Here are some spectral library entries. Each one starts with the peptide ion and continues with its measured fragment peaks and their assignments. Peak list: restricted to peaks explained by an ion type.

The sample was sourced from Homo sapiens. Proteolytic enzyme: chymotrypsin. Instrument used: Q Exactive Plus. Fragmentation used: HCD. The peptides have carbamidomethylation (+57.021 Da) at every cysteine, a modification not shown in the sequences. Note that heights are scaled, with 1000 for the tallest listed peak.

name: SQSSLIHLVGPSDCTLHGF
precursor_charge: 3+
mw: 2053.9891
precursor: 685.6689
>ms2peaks
(110.07 640) <H immonium>
(120.08 82) <F immonium>
(166.09 57) <y1>
(188.10 96) <a2>
(195.09 74) <internal-HG>
(198.09 68) <b2-H2O>
(199.07 233) <b2-NH3>
(205.10 54) <y2-H2O>
(216.10 1000) <b2>
(223.15 94) <internal-IH-CO>
(251.15 262) <internal-IH>
(270.14 118) <internal-SSL-H2O>
(288.15 102) <internal-SSL>
(303.13 96) <b3>
(350.22 66) <internal-HLV>
(360.17 460) <y3>
(364.23 110) <internal-LIH>
(368.19 67) <b7-H2O++>
(368.69 69) <b7-NH3++>
(377.20 76) <b7++>
(451.26 65) <internal-SLIH>
(473.25 62) <y4>
(517.22 167) <y9++>
(545.73 98) <y10++>
(720.34 159) <y13++>
(734.32 124) <y6>
(753.39 84) <b7>
(776.88 61) <y14++>
(866.47 79) <b8>
(876.94 65) <y16++>
(920.45 318) <y17++>
(936.38 121) <y8>
(965.54 64) <b9>
(1033.44 236) <y9>
(1072.45 54) <y10-H2O>
(1090.46 678) <y10>
(1189.53 357) <y11>
(1302.61 151) <y12>
(1439.67 85) <y13>
How sure: near certain